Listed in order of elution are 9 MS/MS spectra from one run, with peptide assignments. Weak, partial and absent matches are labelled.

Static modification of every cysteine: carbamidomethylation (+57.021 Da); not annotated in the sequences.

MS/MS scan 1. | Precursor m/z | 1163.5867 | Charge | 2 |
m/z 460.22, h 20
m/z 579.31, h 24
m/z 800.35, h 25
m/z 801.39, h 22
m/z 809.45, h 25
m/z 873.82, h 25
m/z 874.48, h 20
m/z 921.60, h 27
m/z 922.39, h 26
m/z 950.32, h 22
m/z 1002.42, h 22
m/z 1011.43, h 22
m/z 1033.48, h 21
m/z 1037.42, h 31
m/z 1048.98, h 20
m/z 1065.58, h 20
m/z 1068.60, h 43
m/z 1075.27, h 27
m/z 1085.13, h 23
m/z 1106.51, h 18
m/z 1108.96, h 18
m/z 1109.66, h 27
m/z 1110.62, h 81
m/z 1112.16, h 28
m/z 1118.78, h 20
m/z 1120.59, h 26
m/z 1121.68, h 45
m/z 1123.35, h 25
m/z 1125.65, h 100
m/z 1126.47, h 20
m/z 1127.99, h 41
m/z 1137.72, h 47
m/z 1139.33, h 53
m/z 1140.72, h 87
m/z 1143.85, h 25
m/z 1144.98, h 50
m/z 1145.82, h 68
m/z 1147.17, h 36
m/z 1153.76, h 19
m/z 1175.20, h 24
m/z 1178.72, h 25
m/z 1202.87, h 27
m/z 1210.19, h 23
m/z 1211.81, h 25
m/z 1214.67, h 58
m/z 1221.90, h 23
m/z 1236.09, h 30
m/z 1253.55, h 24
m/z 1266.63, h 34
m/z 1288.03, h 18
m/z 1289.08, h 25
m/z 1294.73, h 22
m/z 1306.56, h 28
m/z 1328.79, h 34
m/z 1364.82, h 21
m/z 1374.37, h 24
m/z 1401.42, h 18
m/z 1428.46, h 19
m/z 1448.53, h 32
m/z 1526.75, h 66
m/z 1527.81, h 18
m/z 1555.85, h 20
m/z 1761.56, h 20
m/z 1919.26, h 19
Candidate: SQGDASKVTAQGPGLEPSGNIANK, probability 60%
Fragment matches:
y8: 800.35
b9: 874.48
b22++: 1033.48
y13: 1253.55
b14-H2O: 1266.63
b16: 1526.75
b16 13C: 1527.81

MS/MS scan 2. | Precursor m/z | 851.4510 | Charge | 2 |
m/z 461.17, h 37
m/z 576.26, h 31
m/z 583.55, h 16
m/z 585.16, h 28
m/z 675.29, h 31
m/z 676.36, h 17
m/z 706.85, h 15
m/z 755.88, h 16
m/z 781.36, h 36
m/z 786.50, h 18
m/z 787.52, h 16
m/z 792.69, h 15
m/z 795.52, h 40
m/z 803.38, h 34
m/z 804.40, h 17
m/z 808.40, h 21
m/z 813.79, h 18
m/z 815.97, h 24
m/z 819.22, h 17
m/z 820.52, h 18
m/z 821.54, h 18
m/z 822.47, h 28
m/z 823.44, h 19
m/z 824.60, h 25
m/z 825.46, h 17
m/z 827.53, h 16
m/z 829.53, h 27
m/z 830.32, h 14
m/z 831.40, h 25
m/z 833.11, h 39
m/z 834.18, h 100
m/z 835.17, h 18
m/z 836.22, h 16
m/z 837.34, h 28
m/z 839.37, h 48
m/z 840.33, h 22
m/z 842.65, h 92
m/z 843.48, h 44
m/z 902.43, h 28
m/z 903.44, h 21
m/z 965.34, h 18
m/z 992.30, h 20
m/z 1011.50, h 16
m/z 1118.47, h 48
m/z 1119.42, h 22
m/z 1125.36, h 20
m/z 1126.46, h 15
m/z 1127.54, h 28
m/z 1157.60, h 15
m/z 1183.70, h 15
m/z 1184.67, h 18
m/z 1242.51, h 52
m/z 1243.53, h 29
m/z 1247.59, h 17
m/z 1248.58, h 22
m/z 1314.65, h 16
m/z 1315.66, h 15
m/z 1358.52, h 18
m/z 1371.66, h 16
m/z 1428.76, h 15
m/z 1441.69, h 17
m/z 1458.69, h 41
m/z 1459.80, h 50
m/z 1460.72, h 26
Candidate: RSQPVSAIATTAMGSPK, probability 85%
Elemental formula: C71H124N22O24S
Fragment matches:
b8-H2O: 821.54
b8-NH3: 822.47
b8-NH3 13C: 823.44
b8: 839.37
b8 13C: 840.33
parent-H2O++: 842.65
b10: 1011.50
b12: 1183.70
b13: 1314.65
b13 13C: 1315.66
b14: 1371.66
b15-NH3 or y15-NH3: 1441.69
y15: 1458.69

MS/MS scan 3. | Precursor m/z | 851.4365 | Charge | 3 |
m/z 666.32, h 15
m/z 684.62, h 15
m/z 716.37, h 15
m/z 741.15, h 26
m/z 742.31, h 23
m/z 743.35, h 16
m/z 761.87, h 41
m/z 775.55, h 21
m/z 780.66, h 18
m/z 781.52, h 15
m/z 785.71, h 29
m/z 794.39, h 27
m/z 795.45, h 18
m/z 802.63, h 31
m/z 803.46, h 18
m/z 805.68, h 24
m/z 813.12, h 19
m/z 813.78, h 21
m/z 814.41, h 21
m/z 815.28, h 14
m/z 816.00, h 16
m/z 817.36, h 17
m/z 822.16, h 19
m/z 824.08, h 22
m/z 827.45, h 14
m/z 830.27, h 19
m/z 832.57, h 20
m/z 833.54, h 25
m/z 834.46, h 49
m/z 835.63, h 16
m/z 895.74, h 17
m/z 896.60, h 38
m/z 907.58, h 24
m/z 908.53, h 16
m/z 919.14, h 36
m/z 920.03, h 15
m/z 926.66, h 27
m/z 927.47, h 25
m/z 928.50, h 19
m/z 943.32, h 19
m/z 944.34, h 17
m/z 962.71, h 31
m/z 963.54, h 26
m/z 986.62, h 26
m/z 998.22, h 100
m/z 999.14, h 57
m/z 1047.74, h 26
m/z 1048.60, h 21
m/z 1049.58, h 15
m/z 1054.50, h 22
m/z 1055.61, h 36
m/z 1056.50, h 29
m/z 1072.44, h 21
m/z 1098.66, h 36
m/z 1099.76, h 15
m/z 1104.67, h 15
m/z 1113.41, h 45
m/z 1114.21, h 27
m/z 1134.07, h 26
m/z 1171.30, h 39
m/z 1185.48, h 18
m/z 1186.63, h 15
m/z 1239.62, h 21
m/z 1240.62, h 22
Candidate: DLVPSRCDELKGQFLQLSQYR, probability 90%
Elemental formula: C111H178N32O35S
Fragment matches:
y5: 666.32
y11++: 684.62
y12++ or b13-H2O++: 741.15
y6: 794.39
y6 13C: 795.45
y13++: 805.68
y7: 907.58
y7 13C: 908.53
b8 or y15++: 943.32
y8 or b9-H2O: 1054.50
b9: 1072.44
y18++: 1113.41
b10: 1185.48
b10 13C: 1186.63
y10: 1239.62

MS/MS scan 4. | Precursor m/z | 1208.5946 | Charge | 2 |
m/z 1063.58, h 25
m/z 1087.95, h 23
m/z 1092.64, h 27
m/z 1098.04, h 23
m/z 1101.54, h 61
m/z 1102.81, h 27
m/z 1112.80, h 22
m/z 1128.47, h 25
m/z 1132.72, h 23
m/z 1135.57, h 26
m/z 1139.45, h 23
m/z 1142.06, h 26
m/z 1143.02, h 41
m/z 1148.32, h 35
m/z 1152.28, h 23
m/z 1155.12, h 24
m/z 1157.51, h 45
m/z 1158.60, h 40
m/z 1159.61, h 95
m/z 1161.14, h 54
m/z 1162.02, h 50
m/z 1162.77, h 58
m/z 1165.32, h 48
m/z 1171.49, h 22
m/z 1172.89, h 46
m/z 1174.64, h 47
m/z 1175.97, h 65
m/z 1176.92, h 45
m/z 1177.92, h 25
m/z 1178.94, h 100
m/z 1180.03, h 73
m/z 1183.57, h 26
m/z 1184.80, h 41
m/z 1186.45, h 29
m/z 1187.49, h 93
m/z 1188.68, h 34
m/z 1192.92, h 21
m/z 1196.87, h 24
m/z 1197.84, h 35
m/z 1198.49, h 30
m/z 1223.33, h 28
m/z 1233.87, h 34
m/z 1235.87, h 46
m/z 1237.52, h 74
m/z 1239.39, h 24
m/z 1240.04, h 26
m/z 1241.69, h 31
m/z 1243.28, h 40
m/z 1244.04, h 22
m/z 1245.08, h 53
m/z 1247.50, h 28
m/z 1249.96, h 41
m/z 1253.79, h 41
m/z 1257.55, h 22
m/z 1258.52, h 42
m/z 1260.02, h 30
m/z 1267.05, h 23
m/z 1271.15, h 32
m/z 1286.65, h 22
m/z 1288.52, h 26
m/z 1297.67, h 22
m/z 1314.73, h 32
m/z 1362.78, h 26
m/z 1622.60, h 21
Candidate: SFIYIAVMNYLPTMEFSHPR, probability 60%
Fragment matches:
y9: 1101.54
y19++: 1165.32
b11-H2O: 1297.67
y13: 1622.60

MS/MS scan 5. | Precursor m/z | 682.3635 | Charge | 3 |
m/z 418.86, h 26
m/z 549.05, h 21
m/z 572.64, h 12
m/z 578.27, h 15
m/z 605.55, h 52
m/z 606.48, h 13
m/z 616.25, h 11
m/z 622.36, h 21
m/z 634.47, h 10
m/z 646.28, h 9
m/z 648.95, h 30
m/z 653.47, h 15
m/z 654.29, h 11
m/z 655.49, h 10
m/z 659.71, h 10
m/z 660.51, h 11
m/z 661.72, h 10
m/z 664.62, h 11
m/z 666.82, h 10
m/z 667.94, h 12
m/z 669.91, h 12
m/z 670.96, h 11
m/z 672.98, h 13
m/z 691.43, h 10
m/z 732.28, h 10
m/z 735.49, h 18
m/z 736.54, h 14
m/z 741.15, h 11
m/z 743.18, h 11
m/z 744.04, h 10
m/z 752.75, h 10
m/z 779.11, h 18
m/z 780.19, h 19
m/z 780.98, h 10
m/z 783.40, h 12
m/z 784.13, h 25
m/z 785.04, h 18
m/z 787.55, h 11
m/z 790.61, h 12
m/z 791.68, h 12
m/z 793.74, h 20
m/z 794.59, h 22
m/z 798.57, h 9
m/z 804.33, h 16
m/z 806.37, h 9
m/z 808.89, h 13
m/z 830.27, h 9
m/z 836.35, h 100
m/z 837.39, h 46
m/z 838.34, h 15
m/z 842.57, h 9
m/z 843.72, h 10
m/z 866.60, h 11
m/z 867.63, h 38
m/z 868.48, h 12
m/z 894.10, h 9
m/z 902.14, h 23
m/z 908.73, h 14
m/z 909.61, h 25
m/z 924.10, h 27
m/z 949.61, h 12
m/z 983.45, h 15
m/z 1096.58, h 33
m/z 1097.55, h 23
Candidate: LIQWLEAEIIPDGWFSK, probability 90%
Elemental formula: C99H145N21O26
Fragment matches:
b9++: 549.05
b10++: 605.55
b6: 783.40
y7: 836.35
y7 13C: 837.39
b8: 983.45
b9: 1096.58
b9 13C: 1097.55

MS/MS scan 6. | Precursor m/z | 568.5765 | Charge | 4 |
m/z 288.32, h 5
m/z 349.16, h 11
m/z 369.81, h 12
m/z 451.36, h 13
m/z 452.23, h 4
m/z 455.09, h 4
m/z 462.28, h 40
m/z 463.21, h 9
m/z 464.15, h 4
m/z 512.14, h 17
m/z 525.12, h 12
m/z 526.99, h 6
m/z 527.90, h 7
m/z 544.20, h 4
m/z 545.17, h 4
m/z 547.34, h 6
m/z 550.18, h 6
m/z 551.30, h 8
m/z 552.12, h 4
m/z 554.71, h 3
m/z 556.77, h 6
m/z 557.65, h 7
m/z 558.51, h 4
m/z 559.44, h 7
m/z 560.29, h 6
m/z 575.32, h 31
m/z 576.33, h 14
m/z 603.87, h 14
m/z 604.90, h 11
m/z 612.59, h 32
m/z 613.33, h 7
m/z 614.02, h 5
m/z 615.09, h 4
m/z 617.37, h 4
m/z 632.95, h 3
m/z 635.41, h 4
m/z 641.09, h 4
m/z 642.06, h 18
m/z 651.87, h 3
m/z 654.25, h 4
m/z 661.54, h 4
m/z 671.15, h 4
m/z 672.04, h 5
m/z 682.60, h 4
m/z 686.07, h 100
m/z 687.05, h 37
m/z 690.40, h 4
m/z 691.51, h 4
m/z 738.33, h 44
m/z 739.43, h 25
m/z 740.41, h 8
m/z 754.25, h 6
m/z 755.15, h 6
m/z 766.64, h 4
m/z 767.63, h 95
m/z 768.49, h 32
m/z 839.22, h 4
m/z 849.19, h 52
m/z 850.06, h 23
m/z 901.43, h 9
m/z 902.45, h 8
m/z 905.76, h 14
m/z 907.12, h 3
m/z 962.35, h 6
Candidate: GQVLKDLKELVFYYLIMAK, probability 90%
Elemental formula: C109H175N23O27S
Fragment matches:
y3: 349.16
y7++: 451.36
y4: 462.28
y4 13C: 463.21
b13+++: 512.14
y5: 575.32
y5 13C: 576.33
b11++: 612.59
b16+++: 642.06
b12++: 686.07
y6: 738.33
y6 13C: 739.43
b13++: 767.63
b14++: 849.19
y7: 901.43
b15++: 905.76

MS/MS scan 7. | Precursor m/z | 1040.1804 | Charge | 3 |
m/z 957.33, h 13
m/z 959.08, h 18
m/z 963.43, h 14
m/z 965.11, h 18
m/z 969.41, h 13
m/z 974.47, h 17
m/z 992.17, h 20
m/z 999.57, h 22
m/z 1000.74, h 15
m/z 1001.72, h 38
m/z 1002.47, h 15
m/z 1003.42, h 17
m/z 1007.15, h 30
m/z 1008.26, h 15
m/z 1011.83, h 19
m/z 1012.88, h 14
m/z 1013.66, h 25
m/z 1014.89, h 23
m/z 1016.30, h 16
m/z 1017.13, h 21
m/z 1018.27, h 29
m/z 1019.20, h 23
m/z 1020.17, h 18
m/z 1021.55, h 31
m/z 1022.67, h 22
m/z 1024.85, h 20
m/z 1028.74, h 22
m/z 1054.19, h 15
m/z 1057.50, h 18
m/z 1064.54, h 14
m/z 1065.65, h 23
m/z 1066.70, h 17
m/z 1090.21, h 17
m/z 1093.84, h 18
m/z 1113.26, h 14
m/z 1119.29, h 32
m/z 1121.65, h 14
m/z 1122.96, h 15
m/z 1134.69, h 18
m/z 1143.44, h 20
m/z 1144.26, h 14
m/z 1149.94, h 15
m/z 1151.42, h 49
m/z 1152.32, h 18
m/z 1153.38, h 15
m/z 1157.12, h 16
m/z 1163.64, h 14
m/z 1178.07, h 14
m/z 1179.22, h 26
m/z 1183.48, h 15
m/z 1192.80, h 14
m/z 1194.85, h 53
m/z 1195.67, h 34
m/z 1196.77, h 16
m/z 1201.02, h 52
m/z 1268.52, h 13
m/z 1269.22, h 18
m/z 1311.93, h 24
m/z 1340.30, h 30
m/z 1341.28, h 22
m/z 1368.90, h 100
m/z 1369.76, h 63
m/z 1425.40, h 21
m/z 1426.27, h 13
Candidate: TPALGGSFSGLEPMGLLWAMEPDRPFWR, probability 90%
Elemental formula: C144H212N36O38S2
Fragment matches:
y16++: 1001.72
y19++: 1151.42
y20++: 1194.85
y22++: 1311.93
y23++: 1340.30
y24++: 1368.90
y25++: 1425.40

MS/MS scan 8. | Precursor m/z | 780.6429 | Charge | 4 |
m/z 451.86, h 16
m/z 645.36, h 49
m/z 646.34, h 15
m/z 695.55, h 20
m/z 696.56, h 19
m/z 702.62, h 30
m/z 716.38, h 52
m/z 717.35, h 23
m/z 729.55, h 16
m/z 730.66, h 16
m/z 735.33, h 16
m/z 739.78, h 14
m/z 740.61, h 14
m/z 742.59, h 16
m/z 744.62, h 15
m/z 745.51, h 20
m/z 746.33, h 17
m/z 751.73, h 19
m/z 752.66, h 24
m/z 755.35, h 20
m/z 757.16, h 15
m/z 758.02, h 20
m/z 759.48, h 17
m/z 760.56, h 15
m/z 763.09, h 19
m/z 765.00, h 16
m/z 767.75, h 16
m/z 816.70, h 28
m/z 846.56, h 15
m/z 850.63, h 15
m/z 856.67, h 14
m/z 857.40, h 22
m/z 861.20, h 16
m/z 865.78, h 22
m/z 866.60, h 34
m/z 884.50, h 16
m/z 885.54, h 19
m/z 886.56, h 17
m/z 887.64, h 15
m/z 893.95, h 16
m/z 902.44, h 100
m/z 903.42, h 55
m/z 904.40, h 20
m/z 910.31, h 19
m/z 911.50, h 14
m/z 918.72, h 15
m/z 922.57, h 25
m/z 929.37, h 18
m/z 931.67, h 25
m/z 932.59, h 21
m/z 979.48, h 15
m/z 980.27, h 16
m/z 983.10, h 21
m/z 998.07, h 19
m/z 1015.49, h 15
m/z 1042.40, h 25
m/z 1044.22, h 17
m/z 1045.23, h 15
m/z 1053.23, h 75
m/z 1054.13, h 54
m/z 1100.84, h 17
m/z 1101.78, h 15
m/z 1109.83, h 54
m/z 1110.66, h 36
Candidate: VNTLNKEVQSEFIEVMNEIWANDQIR, probability 90%
Elemental formula: C136H215N37O45S
Fragment matches:
y5: 645.36
y5 13C: 646.34
b12++ or y11++: 695.55
y6: 716.38
y6 13C: 717.35
b14++: 816.70
y7: 902.44
y7 13C: 903.42
b16++: 931.67
y8: 1015.49
b18++: 1053.23
b19++: 1109.83

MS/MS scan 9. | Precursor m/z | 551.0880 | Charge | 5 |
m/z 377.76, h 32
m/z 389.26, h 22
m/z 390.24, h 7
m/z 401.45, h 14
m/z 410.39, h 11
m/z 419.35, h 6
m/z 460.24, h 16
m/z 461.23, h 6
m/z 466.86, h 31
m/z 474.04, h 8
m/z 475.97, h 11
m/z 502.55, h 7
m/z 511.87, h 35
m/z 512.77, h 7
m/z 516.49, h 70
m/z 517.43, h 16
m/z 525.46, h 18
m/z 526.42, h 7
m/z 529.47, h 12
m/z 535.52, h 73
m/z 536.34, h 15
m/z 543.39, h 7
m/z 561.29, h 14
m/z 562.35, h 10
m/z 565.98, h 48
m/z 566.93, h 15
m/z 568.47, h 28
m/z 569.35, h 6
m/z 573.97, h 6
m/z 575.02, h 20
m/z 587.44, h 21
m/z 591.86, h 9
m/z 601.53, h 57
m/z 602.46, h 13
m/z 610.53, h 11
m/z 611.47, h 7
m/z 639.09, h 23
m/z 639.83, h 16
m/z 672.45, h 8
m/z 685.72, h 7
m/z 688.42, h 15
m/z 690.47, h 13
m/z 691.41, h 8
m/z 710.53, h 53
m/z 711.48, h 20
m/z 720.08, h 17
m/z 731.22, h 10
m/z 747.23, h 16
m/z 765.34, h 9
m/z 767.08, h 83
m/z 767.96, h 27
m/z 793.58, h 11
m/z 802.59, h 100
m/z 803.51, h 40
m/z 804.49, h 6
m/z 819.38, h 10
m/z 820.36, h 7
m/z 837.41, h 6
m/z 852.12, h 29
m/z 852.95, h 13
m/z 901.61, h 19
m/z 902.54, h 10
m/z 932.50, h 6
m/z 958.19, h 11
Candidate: IKEDEDDKTVMDLAVVLFETATLR, probability 90%
Elemental formula: C120H199N29O42S
Fragment matches:
y3: 389.26
y3 13C: 390.24
y7++: 419.35
y4: 460.24
y4 13C: 461.23
y8++: 475.97
b13+++: 511.87
y9++: 525.46
b14+++: 535.52
y5-H2O: 543.39
y5: 561.29
y10++: 575.02
b16+++: 601.53
y11++: 610.53
y6: 690.47
y6 13C: 691.41
b12++: 710.53
b13++: 767.08
b14++: 802.59
y7: 837.41
b15++: 852.12
b16++: 901.61
y8-H2O: 932.50
b17++: 958.19

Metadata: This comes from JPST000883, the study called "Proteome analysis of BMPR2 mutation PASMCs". The specimen is from Mus musculus. Recorded for this sample: material: pulmonary artery smooth muscle cells; treatment: hypoxia. The proteins were cleaved with trypsin. The measurements were made on Orbitrap Fusion ETD. Low-resolution MS/MS; allow 0.5 m/z on fragment masses.